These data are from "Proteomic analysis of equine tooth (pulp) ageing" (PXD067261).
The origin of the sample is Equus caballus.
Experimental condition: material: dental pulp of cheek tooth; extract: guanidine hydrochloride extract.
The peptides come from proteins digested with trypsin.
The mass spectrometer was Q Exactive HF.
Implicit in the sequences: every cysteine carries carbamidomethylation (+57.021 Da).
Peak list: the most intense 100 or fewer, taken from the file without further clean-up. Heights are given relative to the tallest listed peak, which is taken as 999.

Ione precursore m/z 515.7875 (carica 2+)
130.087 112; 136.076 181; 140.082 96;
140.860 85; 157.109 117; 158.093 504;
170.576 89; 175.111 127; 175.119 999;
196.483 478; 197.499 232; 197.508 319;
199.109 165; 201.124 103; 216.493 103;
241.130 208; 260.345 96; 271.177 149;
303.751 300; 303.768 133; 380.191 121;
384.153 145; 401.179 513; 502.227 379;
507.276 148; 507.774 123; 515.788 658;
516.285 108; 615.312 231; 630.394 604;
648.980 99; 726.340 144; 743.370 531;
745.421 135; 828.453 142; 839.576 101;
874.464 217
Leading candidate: REDTIQLR
Confidence: 99%
Not ruled out: none in contention
PTMs: none | Formula: C42H75N15O15 | Monoisotopic mass: 1029.5567 Da | Precursor error: +3.6 ppm | Intensity explained: 63% | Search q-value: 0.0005 | Source protein: Lipocalin/cytosolic fatty-acid binding domain-containing protein (LOC100050034, A0A9L0RS75) | Position in protein: 74-81 | Precursor neutral mass: 1029.560 Da
Fragment ions:
175.119	y1
630.394	y5
745.421	y6
874.464	y7
401.179	b3
502.227	b4
615.312	b5
743.370	b6
157.109	y1-H2O
158.093	y1-NH3
271.177	y2-NH3
384.153	b3-NH3
726.340	b6-NH3
507.276	p-NH3(2+)
515.788	p(2+)
507.774	p-NH3(2+) iso1
516.285	p(2+) iso1